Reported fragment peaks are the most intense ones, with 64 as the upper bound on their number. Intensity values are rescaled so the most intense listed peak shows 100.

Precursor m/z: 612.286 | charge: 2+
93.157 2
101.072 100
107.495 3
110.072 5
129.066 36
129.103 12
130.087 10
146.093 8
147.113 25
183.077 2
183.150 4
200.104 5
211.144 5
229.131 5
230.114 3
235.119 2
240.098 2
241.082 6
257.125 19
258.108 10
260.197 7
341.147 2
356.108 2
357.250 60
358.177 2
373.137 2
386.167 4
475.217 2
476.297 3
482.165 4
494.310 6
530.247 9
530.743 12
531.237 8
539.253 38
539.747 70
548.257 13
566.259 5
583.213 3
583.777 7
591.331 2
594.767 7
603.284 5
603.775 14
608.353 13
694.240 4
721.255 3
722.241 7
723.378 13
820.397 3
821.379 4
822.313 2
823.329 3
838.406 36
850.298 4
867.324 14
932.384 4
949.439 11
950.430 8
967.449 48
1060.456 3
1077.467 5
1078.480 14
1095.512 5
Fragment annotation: 147.113 -> y1 +K | 260.197 -> y2 +L | 357.250 -> y3 +P | 494.310 -> y4 +H | 608.353 -> y5 +N | 723.378 -> y6 +D | 838.406 -> y7 +D | 967.449 -> y8 +E | 1095.512 -> y9 +Q | 548.257 -> y9²⁺ | 583.777 -> y10²⁺ +A | 129.066 -> b2 +GA | 257.125 -> b3 +Q | 386.167 -> b4 +E | 867.324 -> b8 | 1077.467 -> b10 +PL | 129.103 -> y1-H2O | 130.087 -> y1-NH3 | 476.297 -> y4-H2O | 591.331 -> y5-NH3 | 820.397 -> y7-H2O | 821.379 -> y7-NH3 | 949.439 -> y8-H2O | 950.430 -> y8-NH3 | 1078.480 -> y9-NH3 | 539.253 -> y9-H2O²⁺ | 539.747 -> y9-NH3²⁺ | 240.098 -> b3-NH3 | 850.298 -> b8-NH3 | 101.072 -> a2 | 229.131 -> a3 | 603.284 -> parent-H2O²⁺ | 603.775 -> parent-NH3²⁺ | 183.150 -> internal PL-CO | 200.104 -> internal AQ | 211.144 -> internal PL | 230.114 -> internal QE-CO | 235.119 -> internal HP | 258.108 -> internal QE | 373.137 -> internal QED | 482.165 -> internal DDNH | 110.072 -> immonium H
Possible peptides:
1) GAQEDDNHPLK	high
Modifications: none | Explained intensity: 87% | Backbone bonds with an ion: 10 of 10 | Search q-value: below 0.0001 | Protein: Cytochrome P450 2C54 (Cyp2c54, Q6XVG2)

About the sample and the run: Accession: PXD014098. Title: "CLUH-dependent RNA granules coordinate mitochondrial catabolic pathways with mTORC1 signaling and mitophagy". Material from Mus musculus was analysed. Experimental condition: material: primary hepatocytes; genotype: liver-specific Cluh knockout. enzyme=trypsin. Tandem mass spectra were obtained on Q Exactive by means of HCD fragmentation.